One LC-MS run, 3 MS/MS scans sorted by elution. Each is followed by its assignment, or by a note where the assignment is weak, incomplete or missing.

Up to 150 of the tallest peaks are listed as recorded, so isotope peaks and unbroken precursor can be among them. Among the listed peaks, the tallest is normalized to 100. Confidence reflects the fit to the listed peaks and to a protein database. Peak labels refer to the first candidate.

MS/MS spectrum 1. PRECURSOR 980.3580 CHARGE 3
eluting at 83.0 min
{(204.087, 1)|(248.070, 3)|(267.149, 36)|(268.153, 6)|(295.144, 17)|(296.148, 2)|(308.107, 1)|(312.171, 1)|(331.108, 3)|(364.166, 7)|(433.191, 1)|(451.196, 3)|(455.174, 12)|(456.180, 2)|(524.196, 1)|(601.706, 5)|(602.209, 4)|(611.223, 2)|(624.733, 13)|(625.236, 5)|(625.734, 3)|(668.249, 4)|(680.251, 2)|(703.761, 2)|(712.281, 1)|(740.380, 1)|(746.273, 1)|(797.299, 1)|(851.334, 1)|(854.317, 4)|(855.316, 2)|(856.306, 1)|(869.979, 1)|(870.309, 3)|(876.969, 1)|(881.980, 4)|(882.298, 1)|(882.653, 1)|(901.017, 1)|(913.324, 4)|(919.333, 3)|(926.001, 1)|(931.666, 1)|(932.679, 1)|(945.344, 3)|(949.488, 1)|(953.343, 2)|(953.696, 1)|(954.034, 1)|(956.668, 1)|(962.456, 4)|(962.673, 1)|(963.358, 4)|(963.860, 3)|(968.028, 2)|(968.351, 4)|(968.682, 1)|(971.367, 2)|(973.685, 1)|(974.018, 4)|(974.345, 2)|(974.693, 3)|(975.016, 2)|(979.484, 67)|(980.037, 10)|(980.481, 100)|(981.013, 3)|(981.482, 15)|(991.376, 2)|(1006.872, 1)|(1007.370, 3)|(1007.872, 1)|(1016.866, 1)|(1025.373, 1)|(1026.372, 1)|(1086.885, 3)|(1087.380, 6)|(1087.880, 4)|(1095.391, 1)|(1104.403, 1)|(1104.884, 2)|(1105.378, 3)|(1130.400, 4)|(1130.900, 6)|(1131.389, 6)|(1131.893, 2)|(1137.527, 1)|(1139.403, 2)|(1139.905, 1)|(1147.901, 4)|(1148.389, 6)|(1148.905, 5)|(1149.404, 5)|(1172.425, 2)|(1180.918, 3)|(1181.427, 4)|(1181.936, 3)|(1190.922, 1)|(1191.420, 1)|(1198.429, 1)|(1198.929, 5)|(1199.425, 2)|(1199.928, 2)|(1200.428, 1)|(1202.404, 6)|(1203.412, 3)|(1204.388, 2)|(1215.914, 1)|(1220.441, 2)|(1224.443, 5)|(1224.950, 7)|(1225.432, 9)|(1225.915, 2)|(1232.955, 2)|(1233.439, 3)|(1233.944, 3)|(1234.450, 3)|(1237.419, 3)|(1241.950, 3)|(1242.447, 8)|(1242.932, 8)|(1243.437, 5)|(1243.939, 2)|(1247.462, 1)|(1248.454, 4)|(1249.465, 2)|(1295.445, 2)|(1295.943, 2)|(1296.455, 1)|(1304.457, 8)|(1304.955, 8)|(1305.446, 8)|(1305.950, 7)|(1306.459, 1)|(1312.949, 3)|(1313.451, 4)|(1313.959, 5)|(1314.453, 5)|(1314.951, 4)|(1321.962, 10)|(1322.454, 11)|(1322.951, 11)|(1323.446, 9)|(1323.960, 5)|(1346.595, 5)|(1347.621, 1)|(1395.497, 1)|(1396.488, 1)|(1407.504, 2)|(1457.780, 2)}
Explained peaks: 364.166 [y3+]; 524.196 [y4+]; 611.223 [y5+]; 668.249 [y6+]; 797.299 [y7+]; 854.317 [y8+]; 991.376 [y9+]; 1248.454 [y11+]; 624.733 [y11++]; 746.273 [y13++]; 1105.378 [y20++]; 1242.932 [y23++]; 1396.488 [y25++]; 295.144 [b2+]; 455.174 [b3+]; 680.251 [y12-H2O++]; 1190.922 [y22-NH3++]; 712.281 [b6-H2O+]; 267.149 [a2+]; 974.693 [precursor-NH3+++]; 268.153 [a2+ M+1]; 296.148 [b2+ M+1]; 456.180 [b3+ M+1]; 625.236 [y11++ M+1]; 625.734 [y11++ M+2]; 855.316 [y8+ M+1]; 1191.420 [y22-NH3++ M+1]; 1243.437 [y23++ M+1]; 1243.939 [y23++ M+2]; 1249.465 [y11+ M+1]
Top candidate: FFC[Carbamidomethyl]STSC[Trioxidation]STGHANNEPC[Carbamidomethyl]HGEGSC[Carbamidomethyl]GC[Carbamidomethyl]K 75%

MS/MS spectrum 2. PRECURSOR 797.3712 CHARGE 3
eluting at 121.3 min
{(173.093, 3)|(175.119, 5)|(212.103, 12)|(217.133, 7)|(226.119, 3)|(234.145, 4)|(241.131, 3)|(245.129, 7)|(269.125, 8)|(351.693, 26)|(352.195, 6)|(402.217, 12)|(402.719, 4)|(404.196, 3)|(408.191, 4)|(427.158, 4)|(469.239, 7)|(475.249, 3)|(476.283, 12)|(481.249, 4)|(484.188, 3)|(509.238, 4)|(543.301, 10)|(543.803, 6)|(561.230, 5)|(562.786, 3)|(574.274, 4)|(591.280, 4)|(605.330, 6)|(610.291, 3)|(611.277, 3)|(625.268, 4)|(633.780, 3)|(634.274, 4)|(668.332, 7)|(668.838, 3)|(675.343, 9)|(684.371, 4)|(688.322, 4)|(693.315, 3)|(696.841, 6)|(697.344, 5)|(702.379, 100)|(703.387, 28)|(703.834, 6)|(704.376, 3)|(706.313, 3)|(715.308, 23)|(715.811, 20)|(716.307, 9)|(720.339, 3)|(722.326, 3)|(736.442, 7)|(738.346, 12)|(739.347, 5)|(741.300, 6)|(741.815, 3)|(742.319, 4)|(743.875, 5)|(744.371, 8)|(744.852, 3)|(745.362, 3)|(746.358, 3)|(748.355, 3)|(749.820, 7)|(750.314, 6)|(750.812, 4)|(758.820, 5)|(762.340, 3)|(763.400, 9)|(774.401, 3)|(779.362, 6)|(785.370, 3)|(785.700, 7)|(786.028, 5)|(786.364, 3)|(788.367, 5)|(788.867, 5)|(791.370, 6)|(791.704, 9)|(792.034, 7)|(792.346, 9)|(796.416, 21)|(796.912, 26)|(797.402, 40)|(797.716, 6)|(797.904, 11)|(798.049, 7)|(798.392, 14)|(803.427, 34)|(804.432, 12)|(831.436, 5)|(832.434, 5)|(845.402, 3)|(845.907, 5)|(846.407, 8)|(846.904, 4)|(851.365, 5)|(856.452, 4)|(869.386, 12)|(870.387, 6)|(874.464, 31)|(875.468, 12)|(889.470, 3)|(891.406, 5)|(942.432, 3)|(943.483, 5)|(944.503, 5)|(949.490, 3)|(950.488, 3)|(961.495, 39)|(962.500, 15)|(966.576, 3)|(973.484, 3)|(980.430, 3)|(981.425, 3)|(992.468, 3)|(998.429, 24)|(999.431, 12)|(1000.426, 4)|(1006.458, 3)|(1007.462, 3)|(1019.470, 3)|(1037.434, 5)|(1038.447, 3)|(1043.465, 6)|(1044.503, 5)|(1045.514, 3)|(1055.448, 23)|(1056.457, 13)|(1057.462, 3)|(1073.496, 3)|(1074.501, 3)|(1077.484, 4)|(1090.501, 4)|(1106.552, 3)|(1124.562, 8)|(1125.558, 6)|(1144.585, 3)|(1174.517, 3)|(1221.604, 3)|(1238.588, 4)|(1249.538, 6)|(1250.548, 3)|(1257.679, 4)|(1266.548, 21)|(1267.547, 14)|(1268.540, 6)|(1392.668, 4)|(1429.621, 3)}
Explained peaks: 234.145 [y2+]; 476.283 [y4+]; 605.330 [y5+]; 702.379 [y6+]; 351.693 [y6++]; 803.427 [y7+]; 402.217 [y7++]; 874.464 [y8+]; 961.495 [y9+]; 481.249 [y9++]; 1124.562 [y10+]; 562.786 [y10++]; 668.332 [y12++]; 1392.668 [y13+]; 696.841 [y13++]; 1073.496 [y19++]; 245.129 [b2+]; 408.191 [b3+]; 509.238 [b4+]; 610.291 [b5+]; 738.346 [b6+]; 869.386 [b7+]; 998.429 [b8+]; 1055.448 [b9+]; 1266.548 [b11+]; 1429.621 [b12+]; 684.371 [y6-H2O+]; 856.452 [y8-H2O+]; 943.483 [y9-H2O+]; 1106.552 [y10-H2O+]; 688.322 [y13-NH3++]; 720.339 [b6-H2O+]; 1037.434 [b9-H2O+]; 217.133 [a2+]; 791.370 [precursor-H2O+++]; 173.093 [internal-AT]; 212.103 [internal-PN]; 269.125 [internal-GPN]; 469.239 [internal-PEGK[Carbamidomethyl]]; 591.280 [internal-PYTTQ]; 352.195 [y6++ M+1]; 402.719 [y7++ M+1]; 668.838 [y12++ M+1]; 697.344 [y13++ M+1]; 703.387 [y6+ M+1]; 739.347 [b6+ M+1]; 791.704 [precursor-H2O+++ M+1]; 792.034 [precursor-H2O+++ M+2]; 804.432 [y7+ M+1]; 870.387 [b7+ M+1]; 875.468 [y8+ M+1]; 962.500 [y9+ M+1]; 999.431 [b8+ M+1]; 1000.426 [b8+ M+2]; 1038.447 [b9-H2O+ M+1]; 1056.457 [b9+ M+1]; 1057.462 [b9+ M+2]; 1125.558 [y10+ M+1]; 1267.547 [b11+ M+1]; 1268.540 [b11+ M+2]
Top candidate: FPYTTQMEGPNYSATPEGK[Carbamidomethyl]SK 70%

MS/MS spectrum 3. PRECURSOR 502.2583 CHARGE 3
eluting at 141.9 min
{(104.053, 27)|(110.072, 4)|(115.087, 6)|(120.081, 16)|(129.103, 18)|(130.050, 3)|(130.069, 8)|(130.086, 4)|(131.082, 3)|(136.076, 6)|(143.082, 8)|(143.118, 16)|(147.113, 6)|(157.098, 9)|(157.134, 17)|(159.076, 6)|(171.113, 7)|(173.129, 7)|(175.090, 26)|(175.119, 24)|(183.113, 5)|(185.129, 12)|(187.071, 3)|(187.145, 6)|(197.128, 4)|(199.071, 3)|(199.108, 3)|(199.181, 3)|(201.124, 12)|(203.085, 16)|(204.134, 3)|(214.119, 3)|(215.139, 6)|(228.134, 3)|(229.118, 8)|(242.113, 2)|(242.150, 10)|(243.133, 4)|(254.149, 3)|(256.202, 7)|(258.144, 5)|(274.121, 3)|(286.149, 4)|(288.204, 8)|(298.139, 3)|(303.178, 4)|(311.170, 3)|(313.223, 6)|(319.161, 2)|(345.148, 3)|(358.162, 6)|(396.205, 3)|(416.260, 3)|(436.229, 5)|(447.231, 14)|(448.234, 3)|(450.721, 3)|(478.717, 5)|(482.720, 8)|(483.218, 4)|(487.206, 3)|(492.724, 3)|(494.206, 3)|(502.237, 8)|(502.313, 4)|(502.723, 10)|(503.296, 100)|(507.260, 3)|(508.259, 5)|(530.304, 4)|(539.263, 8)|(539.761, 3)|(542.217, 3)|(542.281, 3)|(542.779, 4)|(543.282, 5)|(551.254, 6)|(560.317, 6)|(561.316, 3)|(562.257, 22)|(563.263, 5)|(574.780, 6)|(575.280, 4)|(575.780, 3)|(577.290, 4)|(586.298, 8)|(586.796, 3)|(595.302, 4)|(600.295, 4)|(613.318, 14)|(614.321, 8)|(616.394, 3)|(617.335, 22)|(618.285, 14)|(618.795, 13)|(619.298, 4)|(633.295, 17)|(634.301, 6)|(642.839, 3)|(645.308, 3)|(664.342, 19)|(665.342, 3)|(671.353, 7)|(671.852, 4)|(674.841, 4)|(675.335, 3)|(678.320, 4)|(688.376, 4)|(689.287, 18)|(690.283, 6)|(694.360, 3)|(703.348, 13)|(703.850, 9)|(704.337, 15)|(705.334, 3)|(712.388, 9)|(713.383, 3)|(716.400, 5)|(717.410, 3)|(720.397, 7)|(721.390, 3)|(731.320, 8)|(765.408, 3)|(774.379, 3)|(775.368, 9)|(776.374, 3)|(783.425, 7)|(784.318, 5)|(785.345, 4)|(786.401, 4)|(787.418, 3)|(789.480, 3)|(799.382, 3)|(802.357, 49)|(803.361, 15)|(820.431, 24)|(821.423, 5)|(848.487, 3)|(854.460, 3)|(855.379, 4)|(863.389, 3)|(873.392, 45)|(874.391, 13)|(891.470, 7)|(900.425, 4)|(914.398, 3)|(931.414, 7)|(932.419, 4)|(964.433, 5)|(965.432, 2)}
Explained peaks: 175.119 [y1+]; 645.308 [y4+]; 863.389 [y6+]; 964.433 [y7+]; 482.720 [y7++]; 539.263 [y8++]; 574.780 [y9++]; 674.841 [y11++]; 703.348 [y12++]; 157.098 [b2+]; 799.382 [y6-CH4SO+]; 450.721 [y7-CH4SO++]; 507.260 [y8-CH4SO++]; 542.779 [y9-CH4SO++]; 642.839 [y11-CH4SO++]; 671.353 [y12-CH4SO++]; 129.103 [a2+]; 104.053 [imm M]; 110.072 [imm H]; 120.081 [imm F]; 483.218 [y7++ M+1]; 539.761 [y8++ M+1]; 543.282 [y9-CH4SO++ M+1]; 575.280 [y9++ M+1]; 575.780 [y9++ M+2]; 671.852 [y12-CH4SO++ M+1]; 703.850 [y12++ M+1]; 965.432 [y7+ M+1]
Top candidate: VGLSALTM[Oxidation]AEH[Carbamidomethyl]FR 60%; or VGLSALTM[Oxidation]AE[Carbamidomethyl]HFR 10%
Positional isomers that this scan does not fully resolve.

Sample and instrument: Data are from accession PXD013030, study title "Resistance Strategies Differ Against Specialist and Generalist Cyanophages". The sample: organism: Synechococcus; treatment: cyanophage infection. Digestion protease: trypsin. Precursors were fragmented using HCD; instrument: Q Exactive.